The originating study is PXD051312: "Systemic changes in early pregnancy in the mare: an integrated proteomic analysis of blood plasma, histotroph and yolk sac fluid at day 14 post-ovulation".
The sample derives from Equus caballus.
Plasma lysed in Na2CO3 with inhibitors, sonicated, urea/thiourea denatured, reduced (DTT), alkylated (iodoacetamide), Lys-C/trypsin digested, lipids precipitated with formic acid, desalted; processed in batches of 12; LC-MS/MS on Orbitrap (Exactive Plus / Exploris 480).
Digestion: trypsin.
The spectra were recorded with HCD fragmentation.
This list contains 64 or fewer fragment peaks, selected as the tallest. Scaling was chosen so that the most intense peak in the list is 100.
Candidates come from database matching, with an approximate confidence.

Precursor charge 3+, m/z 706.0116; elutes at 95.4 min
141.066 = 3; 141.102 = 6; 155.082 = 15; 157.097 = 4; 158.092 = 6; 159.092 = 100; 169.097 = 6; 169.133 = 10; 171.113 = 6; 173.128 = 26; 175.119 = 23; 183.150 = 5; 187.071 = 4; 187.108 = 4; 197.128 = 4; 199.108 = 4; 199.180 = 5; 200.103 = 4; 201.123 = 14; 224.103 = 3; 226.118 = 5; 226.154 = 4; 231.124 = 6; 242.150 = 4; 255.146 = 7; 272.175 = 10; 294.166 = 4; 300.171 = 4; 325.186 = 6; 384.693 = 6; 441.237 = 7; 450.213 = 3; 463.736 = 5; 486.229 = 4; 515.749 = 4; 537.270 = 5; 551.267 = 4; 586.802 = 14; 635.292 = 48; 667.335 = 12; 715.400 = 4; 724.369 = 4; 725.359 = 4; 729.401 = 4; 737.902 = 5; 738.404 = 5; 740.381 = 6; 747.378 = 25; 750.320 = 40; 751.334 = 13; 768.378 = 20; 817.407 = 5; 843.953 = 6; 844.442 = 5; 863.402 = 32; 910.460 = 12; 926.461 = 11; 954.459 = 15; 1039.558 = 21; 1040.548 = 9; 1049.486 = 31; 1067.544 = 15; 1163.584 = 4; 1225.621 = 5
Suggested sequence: RHFPETWLWLDANMGSR
Confidence: 99%
PTMs: none; Calculated mass: 2115.0109 Da; Matched intensity: 56%; Protein's organism: Equus caballus; Measured neutral mass: 2115.013 Da
Annotated peaks:
158.09: y1-NH3+
159.09: immonium W
175.12: y1+
187.07: int. DA
272.18: int. WL-CO
294.17: b2+
300.17: int. WL
384.69: b6++
441.24: b3+
450.21: y4+
635.29: y6+
667.34: b5+
725.36: y12++
740.38: a6+
750.32: y7+
768.38: b6+
863.40: y8+
926.46: a7+
954.46: b7+
1049.49: y9+
1067.54: b8+